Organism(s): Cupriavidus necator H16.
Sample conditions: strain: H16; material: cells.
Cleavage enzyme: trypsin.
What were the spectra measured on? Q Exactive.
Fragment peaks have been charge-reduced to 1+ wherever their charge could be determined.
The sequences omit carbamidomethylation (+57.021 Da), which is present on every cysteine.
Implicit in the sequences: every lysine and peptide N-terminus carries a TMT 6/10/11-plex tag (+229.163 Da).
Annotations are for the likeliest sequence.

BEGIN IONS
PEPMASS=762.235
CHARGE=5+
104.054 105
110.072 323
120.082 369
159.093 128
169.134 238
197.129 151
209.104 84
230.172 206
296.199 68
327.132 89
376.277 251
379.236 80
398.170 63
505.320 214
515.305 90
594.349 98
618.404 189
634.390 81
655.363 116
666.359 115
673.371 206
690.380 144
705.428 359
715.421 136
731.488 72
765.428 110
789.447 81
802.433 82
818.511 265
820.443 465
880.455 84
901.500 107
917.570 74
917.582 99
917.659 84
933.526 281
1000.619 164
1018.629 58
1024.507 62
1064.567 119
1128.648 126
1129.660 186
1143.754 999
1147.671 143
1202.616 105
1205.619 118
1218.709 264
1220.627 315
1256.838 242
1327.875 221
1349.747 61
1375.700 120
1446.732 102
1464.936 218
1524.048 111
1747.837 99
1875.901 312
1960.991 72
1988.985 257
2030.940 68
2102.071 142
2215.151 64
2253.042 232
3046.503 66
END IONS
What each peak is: imm(H) 110.072, imm(F) 120.082, imm(W) 159.093, internal HA 209.104, whole tag 230.172, y1+ 376.277, b5+ 690.380, b6+ 789.447, y4+ 917.659, y6+ 1143.754, b11-H2O+ 1220.627, y7+ 1256.838, y8+ 1327.875, b12+ 1375.700, b13+ 1446.732, y9+ 1464.936, b15+ 1747.837, b17+ 1875.901, a18+ 1960.991, b18+ 1988.985, b19+ 2102.071, b20+ 2215.151
Putative IDs:
#1 AFGGQVSTFGGHAWDAGLILQHAIPEALKK [confident]
Modified residues: only the fixed ones
Molecular formula: C168[13C]12H279N42[15N]3O45
Calculated monoisotopic mass: 3806.1240 Da
Intensity explained: 45%
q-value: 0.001
Species: Cupriavidus necator